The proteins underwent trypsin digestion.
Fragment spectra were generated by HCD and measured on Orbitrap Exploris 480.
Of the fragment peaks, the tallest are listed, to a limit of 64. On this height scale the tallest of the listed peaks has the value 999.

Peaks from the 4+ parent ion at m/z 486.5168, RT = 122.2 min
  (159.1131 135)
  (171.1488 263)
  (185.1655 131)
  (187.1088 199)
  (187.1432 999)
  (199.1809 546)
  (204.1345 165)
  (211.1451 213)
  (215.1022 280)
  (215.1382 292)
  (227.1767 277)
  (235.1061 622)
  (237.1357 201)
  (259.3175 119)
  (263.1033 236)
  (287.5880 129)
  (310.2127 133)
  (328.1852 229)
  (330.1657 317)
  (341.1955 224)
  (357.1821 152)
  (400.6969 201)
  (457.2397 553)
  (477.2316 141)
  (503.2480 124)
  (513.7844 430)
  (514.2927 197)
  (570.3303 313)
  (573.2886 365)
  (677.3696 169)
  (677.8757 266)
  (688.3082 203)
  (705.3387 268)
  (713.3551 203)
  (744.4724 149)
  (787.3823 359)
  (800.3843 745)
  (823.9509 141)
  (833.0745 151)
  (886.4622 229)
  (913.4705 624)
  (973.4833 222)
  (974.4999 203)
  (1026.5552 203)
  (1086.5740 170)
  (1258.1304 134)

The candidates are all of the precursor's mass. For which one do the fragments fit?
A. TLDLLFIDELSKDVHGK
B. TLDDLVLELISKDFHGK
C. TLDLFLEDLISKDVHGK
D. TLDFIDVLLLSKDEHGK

D: TLDFIDVLLLSKDEHGK.

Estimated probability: 99%
Marked peaks: 204.1345 -> y2 +GK; 341.1955 -> y3 +H; 713.3551 -> y6 +KDE; 357.1821 -> y6^2+; 800.3843 -> y7 +S; 400.6969 -> y7^2+; 913.4705 -> y8 +L; 457.2397 -> y8^2+; 1026.5552 -> y9 +L; 513.7844 -> y9^2+; 570.3303 -> y10^2+ +L; 677.3696 -> y12^2+ +DV; 215.1382 -> b2 +TL; 330.1657 -> b3 +D; 477.2316 -> b4 +F; 705.3387 -> b6 +ID; 187.1088 -> y2-NH3; 187.1432 -> a2; 199.1809 -> internal LL-CO; 215.1022 -> internal DV; 227.1767 -> internal LL; 235.1061 -> internal DF-CO; 263.1033 -> internal DF; 328.1852 -> internal IDV; 677.8757 -> y12^2+ M+1
Likely interfering peptide: VVVHPLVLLSVVDHFNR (4+, m/z 486.54): 573.2886 -> y4; 744.4724 -> b7; 787.3823 -> y6; 973.4833 -> y8